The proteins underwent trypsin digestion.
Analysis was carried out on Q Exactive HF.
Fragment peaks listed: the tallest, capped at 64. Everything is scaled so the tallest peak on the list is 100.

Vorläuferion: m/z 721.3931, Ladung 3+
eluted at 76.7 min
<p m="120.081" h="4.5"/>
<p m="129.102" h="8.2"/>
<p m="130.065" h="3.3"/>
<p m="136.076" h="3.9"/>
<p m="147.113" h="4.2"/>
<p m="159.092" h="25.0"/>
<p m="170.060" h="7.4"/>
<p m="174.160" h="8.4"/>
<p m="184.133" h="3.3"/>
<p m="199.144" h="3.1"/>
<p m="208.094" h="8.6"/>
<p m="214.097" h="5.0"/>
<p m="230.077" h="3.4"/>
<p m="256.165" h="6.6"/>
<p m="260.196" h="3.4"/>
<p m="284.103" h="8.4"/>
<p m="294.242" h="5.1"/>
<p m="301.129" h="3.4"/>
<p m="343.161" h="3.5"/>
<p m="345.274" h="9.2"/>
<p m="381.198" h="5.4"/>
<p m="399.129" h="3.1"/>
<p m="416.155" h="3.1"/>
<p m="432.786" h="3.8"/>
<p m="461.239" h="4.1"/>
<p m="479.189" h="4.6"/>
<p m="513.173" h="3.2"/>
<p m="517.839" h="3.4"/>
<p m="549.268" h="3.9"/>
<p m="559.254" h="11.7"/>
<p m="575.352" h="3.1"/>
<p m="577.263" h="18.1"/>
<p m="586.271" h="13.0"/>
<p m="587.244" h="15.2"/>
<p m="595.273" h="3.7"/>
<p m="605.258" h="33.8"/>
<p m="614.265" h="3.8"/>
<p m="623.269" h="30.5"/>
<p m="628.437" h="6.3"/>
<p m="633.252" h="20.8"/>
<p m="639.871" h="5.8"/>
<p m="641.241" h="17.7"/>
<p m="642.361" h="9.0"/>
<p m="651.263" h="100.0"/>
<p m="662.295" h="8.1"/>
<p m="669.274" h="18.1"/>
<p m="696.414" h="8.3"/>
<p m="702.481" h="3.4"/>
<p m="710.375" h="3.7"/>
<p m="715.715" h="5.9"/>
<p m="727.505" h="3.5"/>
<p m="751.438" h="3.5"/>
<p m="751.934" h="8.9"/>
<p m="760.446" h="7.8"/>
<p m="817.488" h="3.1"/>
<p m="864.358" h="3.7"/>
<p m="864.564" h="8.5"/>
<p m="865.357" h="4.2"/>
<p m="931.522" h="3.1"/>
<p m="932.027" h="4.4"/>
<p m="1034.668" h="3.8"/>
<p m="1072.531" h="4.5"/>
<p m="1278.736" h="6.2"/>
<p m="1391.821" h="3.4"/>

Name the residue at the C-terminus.
K, that is, lysine.

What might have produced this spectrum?
WNDNLQLEDGIHVALLALK
Match probability: 0.99

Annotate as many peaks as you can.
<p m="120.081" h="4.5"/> ?
<p m="129.102" h="8.2"/> y1-18
<p m="130.065" h="3.3"/> ?
<p m="136.076" h="3.9"/> ?
<p m="147.113" h="4.2"/> y1
<p m="159.092" h="25.0"/> W immonium
<p m="170.060" h="7.4"/> ?
<p m="174.160" h="8.4"/> ?
<p m="184.133" h="3.3"/> ?
<p m="199.144" h="3.1"/> ?
<p m="208.094" h="8.6"/> ?
<p m="214.097" h="5.0"/> ?
<p m="230.077" h="3.4"/> ?
<p m="256.165" h="6.6"/> ?
<p m="260.196" h="3.4"/> y2
<p m="284.103" h="8.4"/> b2-17
<p m="294.242" h="5.1"/> ?
<p m="301.129" h="3.4"/> b2
<p m="343.161" h="3.5"/> DNL internal
<p m="345.274" h="9.2"/> ?
<p m="381.198" h="5.4"/> ?
<p m="399.129" h="3.1"/> b3-17
<p m="416.155" h="3.1"/> b3
<p m="432.786" h="3.8"/> y8^2+
<p m="461.239" h="4.1"/> ?
<p m="479.189" h="4.6"/> ?
<p m="513.173" h="3.2"/> b4-17
<p m="517.839" h="3.4"/> y10^2+
<p m="549.268" h="3.9"/> ?
<p m="559.254" h="11.7"/> ?
<p m="575.352" h="3.1"/> y11^2+
<p m="577.263" h="18.1"/> ?
<p m="586.271" h="13.0"/> ?
<p m="587.244" h="15.2"/> ?
<p m="595.273" h="3.7"/> ?
<p m="605.258" h="33.8"/> ?
<p m="614.265" h="3.8"/> ?
<p m="623.269" h="30.5"/> ?
<p m="628.437" h="6.3"/> y6
<p m="633.252" h="20.8"/> ?
<p m="639.871" h="5.8"/> y12^2+
<p m="641.241" h="17.7"/> ?
<p m="642.361" h="9.0"/> ?
<p m="651.263" h="100.0"/> ?
<p m="662.295" h="8.1"/> ?
<p m="669.274" h="18.1"/> ?
<p m="696.414" h="8.3"/> y13^2+
<p m="702.481" h="3.4"/> ?
<p m="710.375" h="3.7"/> ?
<p m="715.715" h="5.9"/> parent-17^3+
<p m="727.505" h="3.5"/> y7
<p m="751.438" h="3.5"/> y14-18^2+
<p m="751.934" h="8.9"/> y14-17^2+
<p m="760.446" h="7.8"/> y14^2+
<p m="817.488" h="3.1"/> ?
<p m="864.358" h="3.7"/> ?
<p m="864.564" h="8.5"/> y8
<p m="865.357" h="4.2"/> ?
<p m="931.522" h="3.1"/> y17^2+
<p m="932.027" h="4.4"/> y17^2+ isotope
<p m="1034.668" h="3.8"/> y10
<p m="1072.531" h="4.5"/> ?
<p m="1278.736" h="6.2"/> y12
<p m="1391.821" h="3.4"/> y13